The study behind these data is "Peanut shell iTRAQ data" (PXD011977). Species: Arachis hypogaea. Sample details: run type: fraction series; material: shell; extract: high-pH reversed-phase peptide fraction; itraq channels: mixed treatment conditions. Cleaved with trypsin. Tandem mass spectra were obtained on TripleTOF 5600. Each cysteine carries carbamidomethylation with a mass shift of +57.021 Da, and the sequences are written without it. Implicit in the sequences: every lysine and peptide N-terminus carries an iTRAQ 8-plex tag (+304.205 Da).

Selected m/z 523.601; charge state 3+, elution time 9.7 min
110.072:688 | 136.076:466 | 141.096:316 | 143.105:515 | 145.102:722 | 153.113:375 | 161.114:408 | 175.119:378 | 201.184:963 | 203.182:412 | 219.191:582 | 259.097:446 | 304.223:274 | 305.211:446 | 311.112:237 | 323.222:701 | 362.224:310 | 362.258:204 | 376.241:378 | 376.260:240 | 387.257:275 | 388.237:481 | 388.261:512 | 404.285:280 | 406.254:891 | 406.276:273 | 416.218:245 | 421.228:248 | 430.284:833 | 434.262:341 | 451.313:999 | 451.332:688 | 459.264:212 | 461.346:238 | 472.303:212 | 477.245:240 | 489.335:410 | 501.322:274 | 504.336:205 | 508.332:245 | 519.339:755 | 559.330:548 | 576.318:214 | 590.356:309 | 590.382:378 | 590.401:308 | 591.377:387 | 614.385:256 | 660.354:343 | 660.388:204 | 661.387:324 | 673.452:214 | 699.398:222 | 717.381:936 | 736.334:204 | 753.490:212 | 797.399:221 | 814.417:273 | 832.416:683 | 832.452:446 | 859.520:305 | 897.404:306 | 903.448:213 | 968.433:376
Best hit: TIAM[Oxidation]DGTEGVVR, probability 99%
Modifications: oxidation on M4
Chemical formula: C58[13C]7H113N18[15N]O23S
Bond coverage: 8 of 11
Measured neutral mass: 1567.781 Da
Order taken from the database: G6-T7, G9-V11
Annotation:
110.072:688 = ? | 136.076:466 = ? | 141.096:316 = ? | 143.105:515 = ? | 145.102:722 = ? | 153.113:375 = ? | 161.114:408 = ? | 175.119:378 = y1+ | 201.184:963 = ? | 203.182:412 = ? | 219.191:582 = ? | 259.097:446 = ? | 304.223:274 = ? | 305.211:446 = cleaved tag | 311.112:237 = ? | 323.222:701 = ? | 362.224:310 = ? | 362.258:204 = ? | 376.241:378 = ? | 376.260:240 = ? | 387.257:275 = ? | 388.237:481 = ? | 388.261:512 = ? | 404.285:280 = ? | 406.254:891 = b1+ | 406.276:273 = ? | 416.218:245 = ? | 421.228:248 = ? | 430.284:833 = y4+ | 434.262:341 = ? | 451.313:999 = ? | 451.332:688 = ? | 459.264:212 = ? | 461.346:238 = ? | 472.303:212 = ? | 477.245:240 = ? | 489.335:410 = ? | 501.322:274 = ? | 504.336:205 = ? | 508.332:245 = ? | 519.339:755 = b2+ | 559.330:548 = y5+ | 576.318:214 = ? | 590.356:309 = ? | 590.382:378 = b3+ | 590.401:308 = ? | 591.377:387 = ? | 614.385:256 = ? | 660.354:343 = ? | 660.388:204 = ? | 661.387:324 = ? | 673.452:214 = ? | 699.398:222 = ? | 717.381:936 = y7+ | 736.334:204 = ? | 753.490:212 = ? | 797.399:221 = ? | 814.417:273 = y8-H2O+ | 832.416:683 = y8+ | 832.452:446 = ? | 859.520:305 = ? | 897.404:306 = ? | 903.448:213 = ? | 968.433:376 = ?